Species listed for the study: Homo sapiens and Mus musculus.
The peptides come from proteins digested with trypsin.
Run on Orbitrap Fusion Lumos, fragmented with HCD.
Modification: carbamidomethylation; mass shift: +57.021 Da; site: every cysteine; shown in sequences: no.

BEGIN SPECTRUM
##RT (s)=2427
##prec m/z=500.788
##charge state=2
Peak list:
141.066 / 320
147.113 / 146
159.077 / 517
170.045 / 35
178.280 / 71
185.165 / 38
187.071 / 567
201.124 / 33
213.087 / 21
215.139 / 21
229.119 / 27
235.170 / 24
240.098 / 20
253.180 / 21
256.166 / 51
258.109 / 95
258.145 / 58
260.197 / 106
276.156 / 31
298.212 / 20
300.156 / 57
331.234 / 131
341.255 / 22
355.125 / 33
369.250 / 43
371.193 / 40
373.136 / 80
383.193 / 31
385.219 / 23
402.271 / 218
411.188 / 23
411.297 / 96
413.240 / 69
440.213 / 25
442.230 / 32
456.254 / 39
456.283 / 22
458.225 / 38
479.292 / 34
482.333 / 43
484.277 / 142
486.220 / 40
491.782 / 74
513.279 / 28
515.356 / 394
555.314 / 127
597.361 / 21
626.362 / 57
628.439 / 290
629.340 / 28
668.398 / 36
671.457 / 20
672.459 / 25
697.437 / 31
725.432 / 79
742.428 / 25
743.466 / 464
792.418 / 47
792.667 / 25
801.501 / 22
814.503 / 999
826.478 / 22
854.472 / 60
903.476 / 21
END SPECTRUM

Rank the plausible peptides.
GEADILAALK
Match probability: 0.99

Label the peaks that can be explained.
147.113 y1, 159.077 a2, 187.071 b2, 201.124 int DI-CO, 229.119 int DI, 240.098 b3-H2O, 256.166 int LAA, 258.109 b3, 260.197 y2, 298.212 int ILA, 300.156 int ADI, 331.234 y3, 355.125 b4-H2O, 369.250 int ILAA, 373.136 b4, 402.271 y4, 413.240 int ADIL, 458.225 a5, 486.220 b5, 491.782 precursor-H2O(2+), 515.356 y5, 628.439 y6, 743.466 y7, 814.503 y8